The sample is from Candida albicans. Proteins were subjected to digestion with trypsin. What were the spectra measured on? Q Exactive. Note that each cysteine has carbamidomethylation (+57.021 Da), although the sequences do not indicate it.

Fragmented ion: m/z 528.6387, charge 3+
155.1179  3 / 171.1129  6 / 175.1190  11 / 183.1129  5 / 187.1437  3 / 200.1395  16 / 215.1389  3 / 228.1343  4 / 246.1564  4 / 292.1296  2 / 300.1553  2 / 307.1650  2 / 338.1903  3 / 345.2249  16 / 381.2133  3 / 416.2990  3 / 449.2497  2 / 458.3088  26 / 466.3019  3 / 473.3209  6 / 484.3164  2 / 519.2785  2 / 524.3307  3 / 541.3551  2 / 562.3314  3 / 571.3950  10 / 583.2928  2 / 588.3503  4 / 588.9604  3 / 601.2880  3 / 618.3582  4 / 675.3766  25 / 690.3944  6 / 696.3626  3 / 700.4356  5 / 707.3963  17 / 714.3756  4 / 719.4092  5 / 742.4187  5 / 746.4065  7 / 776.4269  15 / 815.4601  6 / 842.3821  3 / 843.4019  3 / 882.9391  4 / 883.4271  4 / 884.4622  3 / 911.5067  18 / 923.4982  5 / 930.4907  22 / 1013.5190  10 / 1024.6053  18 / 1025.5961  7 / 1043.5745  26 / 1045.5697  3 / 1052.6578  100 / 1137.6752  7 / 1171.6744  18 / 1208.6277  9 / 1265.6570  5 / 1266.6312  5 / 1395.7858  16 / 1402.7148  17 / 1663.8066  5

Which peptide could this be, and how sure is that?
AVELKIDDELLVAR
Certainty: 99%

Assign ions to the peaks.
171.1129 -> b2, 175.1190 -> y1, 246.1564 -> y2, 300.1553 -> b3, 345.2249 -> y3, 458.3088 -> y4, 484.3164 -> int. ELKI, 571.3950 -> y5, 700.4356 -> y6, 707.3963 -> y12(2+), 815.4601 -> y7, 930.4907 -> y8, 1013.5190 -> b9, 1043.5745 -> y9, 1171.6744 -> y10, 1395.7858 -> y12-H2O

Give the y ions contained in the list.
y1, y2, y3, y4, y5, y6, y7, y8, y9, y10 and y12.

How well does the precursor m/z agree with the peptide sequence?
Against the calculated m/z of 528.6383, the error is +0.8 ppm.

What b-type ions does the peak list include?
b2, b3 and b9.